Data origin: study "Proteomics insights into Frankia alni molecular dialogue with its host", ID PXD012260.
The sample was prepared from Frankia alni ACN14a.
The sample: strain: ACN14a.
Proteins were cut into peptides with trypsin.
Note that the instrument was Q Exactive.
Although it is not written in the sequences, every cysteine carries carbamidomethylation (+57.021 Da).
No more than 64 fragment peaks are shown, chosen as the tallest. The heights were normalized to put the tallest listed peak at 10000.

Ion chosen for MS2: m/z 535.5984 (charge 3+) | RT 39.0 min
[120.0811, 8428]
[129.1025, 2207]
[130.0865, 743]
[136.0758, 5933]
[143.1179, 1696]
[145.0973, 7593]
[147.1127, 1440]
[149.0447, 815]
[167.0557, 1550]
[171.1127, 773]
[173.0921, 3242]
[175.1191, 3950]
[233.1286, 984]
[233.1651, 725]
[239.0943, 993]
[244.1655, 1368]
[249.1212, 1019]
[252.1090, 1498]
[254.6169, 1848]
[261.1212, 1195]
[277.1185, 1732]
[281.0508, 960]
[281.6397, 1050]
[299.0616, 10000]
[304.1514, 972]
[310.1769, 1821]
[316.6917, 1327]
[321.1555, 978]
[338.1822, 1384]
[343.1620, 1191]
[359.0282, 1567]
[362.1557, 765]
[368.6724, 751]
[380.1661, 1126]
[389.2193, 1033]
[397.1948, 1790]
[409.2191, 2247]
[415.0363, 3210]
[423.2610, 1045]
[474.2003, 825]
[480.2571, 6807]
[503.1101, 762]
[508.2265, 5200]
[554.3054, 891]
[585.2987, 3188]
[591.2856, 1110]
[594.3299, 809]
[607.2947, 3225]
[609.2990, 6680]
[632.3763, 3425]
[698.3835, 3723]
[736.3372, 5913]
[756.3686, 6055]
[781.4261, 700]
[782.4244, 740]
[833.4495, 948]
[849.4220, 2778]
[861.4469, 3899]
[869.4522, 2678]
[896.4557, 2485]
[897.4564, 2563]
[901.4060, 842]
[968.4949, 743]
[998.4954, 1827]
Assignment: HNQQVELFEAAYR (99%)
Modified residues: none
Formula: C71H105N21O22
Theoretical neutral mass: 1603.7743 Da
Intensity explained: 49%
Cleavages seen: 11 of 12
Source protein: Restriction endonuclease type IV Mrr domain-containing protein (FRAAL3325, Q0RKI9)
Protein positions: 131-143
Measured neutral mass: 1603.773 Da
Fragment matches:
- y1, 175.1191
- y2, 338.1822
- y3, 409.2191
- y4, 480.2571
- y5, 609.2990
- y6, 756.3686
- y7, 869.4522
- y8, 998.4954
- b2, 252.1090
- b3, 380.1661
- b4, 508.2265
- b4^2, 254.6169
- b5, 607.2947
- b5^2, 304.1514
- b6, 736.3372
- b6^2, 368.6724
- b7, 849.4220
- y2-17, 321.1555
- y5-18, 591.2856
- b3-18, 362.1557
- internal FE-28, 249.1212
- internal FE, 277.1185
- imm F, 120.0811
- imm Y, 136.0758